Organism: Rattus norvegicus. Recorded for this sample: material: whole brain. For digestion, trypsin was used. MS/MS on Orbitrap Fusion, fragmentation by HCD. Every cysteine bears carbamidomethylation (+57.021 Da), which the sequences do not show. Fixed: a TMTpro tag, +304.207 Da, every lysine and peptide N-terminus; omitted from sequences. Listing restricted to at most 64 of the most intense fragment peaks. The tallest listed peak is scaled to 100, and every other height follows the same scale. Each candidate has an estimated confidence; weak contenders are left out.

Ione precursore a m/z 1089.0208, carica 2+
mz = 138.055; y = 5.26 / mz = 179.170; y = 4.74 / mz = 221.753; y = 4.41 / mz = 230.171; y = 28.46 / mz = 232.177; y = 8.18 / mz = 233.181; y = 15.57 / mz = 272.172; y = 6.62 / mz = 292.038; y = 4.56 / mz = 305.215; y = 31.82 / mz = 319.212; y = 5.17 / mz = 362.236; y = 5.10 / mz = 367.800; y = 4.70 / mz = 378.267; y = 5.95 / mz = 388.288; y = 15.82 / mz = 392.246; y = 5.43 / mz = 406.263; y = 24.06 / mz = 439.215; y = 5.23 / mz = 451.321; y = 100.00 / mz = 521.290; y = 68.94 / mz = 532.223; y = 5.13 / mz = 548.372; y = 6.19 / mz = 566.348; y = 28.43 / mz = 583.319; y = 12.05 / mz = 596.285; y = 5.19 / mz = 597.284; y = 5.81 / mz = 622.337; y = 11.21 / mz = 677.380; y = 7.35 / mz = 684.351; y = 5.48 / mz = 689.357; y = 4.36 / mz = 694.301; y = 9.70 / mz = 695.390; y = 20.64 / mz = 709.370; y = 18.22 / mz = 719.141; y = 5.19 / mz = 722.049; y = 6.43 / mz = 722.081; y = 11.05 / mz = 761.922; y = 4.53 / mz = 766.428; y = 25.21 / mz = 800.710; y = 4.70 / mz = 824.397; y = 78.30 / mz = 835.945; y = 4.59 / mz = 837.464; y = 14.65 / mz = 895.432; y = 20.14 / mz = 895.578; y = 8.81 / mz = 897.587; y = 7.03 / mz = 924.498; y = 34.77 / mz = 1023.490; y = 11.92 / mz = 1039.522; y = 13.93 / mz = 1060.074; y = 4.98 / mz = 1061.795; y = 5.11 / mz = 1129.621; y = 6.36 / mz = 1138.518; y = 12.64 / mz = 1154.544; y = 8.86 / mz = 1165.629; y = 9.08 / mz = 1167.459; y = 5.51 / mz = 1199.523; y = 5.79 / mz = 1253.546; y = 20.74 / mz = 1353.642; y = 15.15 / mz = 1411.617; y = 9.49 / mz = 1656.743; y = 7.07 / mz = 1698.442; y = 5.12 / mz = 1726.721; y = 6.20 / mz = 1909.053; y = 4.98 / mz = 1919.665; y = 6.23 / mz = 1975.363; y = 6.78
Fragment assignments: y1 +K (451.321) | y2 +D (566.348) | y3 +E (695.390) | y4 +A (766.428) | y5 +A (837.464) | y6 +S (924.498) | y7 +D (1039.522) | y8 +D (1154.544) | y10 +AQ (1353.642) | y13 +TSD (1656.743) | b1 +T (406.263) | b2 +D (521.290) | b3 +T (622.337) | b4 +S (709.370) | b5 +D (824.397) | b6 +A (895.432) | b7 +Q (1023.490) | b8 +D (1138.518) | b9 +D (1253.546) | b11 +SA (1411.617) | b14 +AED (1726.721) | y3-H2O (677.380) | a1 (378.267) | whole tag (305.215)
Best match: TDTSDAQDDSAAEDK (0.99)
Mods: only the fixed ones; Chemical formula: C75[13C]14H143N19[15N]4O39; Intensity explained: 68%; Bonds covered: 14 of 14; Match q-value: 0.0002; Protein: RING-type E3 ubiquitin transferase (Dzip3, D4A1V8); Species: Rattus norvegicus; Order taken from the database: none